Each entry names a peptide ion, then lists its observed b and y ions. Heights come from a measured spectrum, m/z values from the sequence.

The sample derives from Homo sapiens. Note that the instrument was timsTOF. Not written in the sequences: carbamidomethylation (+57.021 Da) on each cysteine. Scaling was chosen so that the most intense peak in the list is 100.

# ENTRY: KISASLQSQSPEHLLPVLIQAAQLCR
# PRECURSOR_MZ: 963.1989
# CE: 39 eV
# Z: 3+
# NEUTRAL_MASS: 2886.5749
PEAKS
- 600.372[80.7] = b6
- 634.861[86.4] = y11 2+
- 697.357[100.0] = b13 2+
- 718.366[55.7] = y6
- 728.430[65.9] = b7
- 753.899[36.4] = b14 2+
- 810.441[77.3] = b15 2+
- 846.425[10.2] = y7
- 908.502[58.0] = b17 2+
- 959.509[73.9] = y8
- 965.044[98.9] = b18 2+
- 973.038[73.9] = y17 2+
- 1030.553[51.1] = b10
- 1072.593[29.5] = y9
- 1144.613[40.9] = y20 2+
- 1156.652[75.0] = b22 2+
- 1268.714[64.8] = y11

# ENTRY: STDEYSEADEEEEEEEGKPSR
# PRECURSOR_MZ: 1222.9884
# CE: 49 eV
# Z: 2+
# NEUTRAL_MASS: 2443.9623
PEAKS
- 262.151[82.3] = y2
- 359.204[100.0] = y3
- 433.157[43.6] = b4
- 673.363[64.5] = y6
- 812.294[83.9] = b7
- 1447.618[82.3] = y12
- 1562.645[82.3] = y13

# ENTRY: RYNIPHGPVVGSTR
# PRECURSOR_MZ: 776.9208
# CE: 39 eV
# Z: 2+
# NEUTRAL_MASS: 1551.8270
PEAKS
- 547.299[42.6] = b4
- 715.410[23.6] = y7
- 772.431[37.2] = y8
- 838.432[36.5] = b7
- 909.490[100.0] = y9
- 1006.543[29.1] = y10
- 1119.627[31.1] = y11
- 1133.621[52.7] = b10

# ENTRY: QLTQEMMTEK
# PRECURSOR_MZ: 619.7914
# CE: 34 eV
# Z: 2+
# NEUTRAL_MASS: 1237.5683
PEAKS
- 276.155[41.7] = y2
- 343.198[49.3] = b3
- 377.203[70.8] = y3
- 508.244[100.0] = y4
- 600.299[6.2] = b5
- 639.284[40.3] = y5
- 731.339[18.8] = b6
- 768.327[51.4] = y6
- 896.385[43.8] = y7
- 997.433[45.8] = y8
- 1110.517[31.9] = y9

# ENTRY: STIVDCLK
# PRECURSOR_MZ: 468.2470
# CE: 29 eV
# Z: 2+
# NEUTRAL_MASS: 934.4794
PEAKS
- 401.239[38.0] = b4
- 420.228[79.2] = y3
- 535.254[78.8] = y4
- 634.323[100.0] = y5
- 747.407[44.4] = y6
- 848.455[19.6] = y7

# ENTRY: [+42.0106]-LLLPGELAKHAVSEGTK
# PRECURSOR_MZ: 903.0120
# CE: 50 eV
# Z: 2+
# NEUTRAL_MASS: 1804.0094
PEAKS
- 248.160[58.4] = y2
- 434.225[62.0] = y4
- 521.257[100.0] = y5
- 620.325[54.9] = y6
- 691.362[28.3] = y7
- 828.421[72.6] = y8
- 1114.662[50.4] = b10
- 1185.699[55.8] = b11
- 1284.767[51.3] = b12

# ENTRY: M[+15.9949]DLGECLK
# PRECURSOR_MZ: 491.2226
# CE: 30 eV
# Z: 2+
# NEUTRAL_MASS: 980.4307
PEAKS
- 260.197[64.6] = y2
- 263.070[48.9] = b2
- 376.154[58.6] = b3
- 420.228[63.1] = y3
- 549.270[100.0] = y4
- 606.292[96.2] = y5
- 719.376[39.1] = y6
- 722.248[58.6] = b6
- 834.403[74.4] = y7

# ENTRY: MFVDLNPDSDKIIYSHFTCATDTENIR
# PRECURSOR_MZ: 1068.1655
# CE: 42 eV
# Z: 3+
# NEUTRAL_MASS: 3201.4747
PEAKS
- 378.185[39.2] = b3
- 493.212[47.2] = b4
- 606.296[20.8] = b5
- 632.336[45.6] = y5
- 720.339[36.8] = b6
- 848.411[32.0] = y7
- 1062.509[46.4] = b18 2+
- 1242.079[29.6] = y21 2+
- 1299.100[100.0] = y22 2+

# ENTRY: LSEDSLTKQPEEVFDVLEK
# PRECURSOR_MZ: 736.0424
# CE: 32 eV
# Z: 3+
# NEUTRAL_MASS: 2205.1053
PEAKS
- 602.808[43.2] = y10 2+
- 730.885[21.0] = y12 2+
- 746.357[30.1] = b7
- 750.403[35.2] = y6
- 781.409[39.8] = y13 2+
- 837.951[100.0] = y14 2+
- 849.472[35.8] = y7
- 874.452[42.6] = b8
- 881.467[34.7] = y15 2+
- 938.981[46.0] = y16 2+
- 978.514[26.1] = y8
- 1002.510[6.2] = b9
- 1003.502[41.5] = y17 2+
- 1047.018[40.9] = y18 2+
- 1107.557[13.6] = y9

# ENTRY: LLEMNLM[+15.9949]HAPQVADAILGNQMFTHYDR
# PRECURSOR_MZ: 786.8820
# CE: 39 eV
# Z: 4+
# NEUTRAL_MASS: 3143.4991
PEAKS
- 356.218[100.0] = b3
- 453.209[34.6] = y3
- 590.268[71.5] = y4
- 601.301[43.1] = b5
- 606.267[66.2] = y9 2+
- 634.777[66.2] = y10 2+
- 647.818[43.1] = b11 2+
- 691.316[42.3] = y5
- 691.320[78.5] = y11 2+
- 747.862[67.7] = y12 2+
- 783.380[77.7] = y13 2+
- 838.384[36.2] = y6
- 840.894[52.3] = y14 2+
- 876.412[58.4] = y15 2+
- 882.445[49.2] = b16 2+
- 969.425[36.9] = y7
- 1211.526[46.1] = y9
- 1268.548[43.8] = y10
- 1381.632[49.2] = y11

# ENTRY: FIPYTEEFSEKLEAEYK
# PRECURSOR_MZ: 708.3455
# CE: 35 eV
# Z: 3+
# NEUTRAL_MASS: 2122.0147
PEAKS
- 310.176[54.6] = y2
- 505.264[39.5] = y8 2+
- 510.256[31.9] = y4
- 622.314[36.8] = y10 2+
- 639.298[55.1] = y5
- 751.366[34.6] = b6
- 752.383[35.1] = y6
- 801.880[49.7] = y13 2+
- 880.477[5.4] = y7
- 883.412[34.6] = y14 2+
- 907.430[35.7] = b15 2+
- 931.938[100.0] = y15 2+
- 1027.477[36.2] = b8
- 1096.552[23.8] = y9
- 1243.552[28.6] = b10
- 1243.620[43.2] = y10

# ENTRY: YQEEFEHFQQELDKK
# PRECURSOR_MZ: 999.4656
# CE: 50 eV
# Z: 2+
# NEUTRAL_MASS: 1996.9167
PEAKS
- 390.235[19.4] = y3
- 421.172[60.2] = b3
- 503.319[62.2] = y4
- 550.214[31.1] = b4
- 632.361[87.4] = y5
- 697.283[100.0] = b5
- 760.420[90.3] = y6
- 826.325[24.3] = b6
- 963.384[46.6] = b7
- 1035.547[48.5] = y8
- 1448.717[12.6] = y11
- 1495.612[40.8] = b11